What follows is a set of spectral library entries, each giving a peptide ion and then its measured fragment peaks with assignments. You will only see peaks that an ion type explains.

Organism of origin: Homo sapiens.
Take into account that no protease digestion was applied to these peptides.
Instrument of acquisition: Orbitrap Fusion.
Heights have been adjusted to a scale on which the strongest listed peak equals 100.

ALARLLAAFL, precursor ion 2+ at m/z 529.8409
m/z 120.081 intensidad 100 "imm. F"
m/z 132.103 intensidad 26 "y1"
m/z 157.135 intensidad 7 "a2"
m/z 185.130 intensidad 7 "b2"
m/z 279.173 intensidad 32 "y2"
m/z 350.209 intensidad 2 "y3"
m/z 390.761 intensidad 2 "b8^2"
m/z 395.243 intensidad 2 "b4-17"
m/z 412.271 intensidad 8 "b4"
m/z 421.250 intensidad 5 "y4"
m/z 464.297 intensidad 4 "b9^2"
m/z 497.359 intensidad 3 "a5"
m/z 508.329 intensidad 4 "b5-17"
m/z 525.358 intensidad 3 "b5"
m/z 610.446 intensidad 4 "a6"
m/z 638.443 intensidad 9 "b6"
m/z 681.484 intensidad 7 "a7"
m/z 709.480 intensidad 16 "b7"
m/z 752.519 intensidad 9 "a8"
m/z 780.516 intensidad 38 "b8"
m/z 927.588 intensidad 7 "b9"
Match confidence: very strong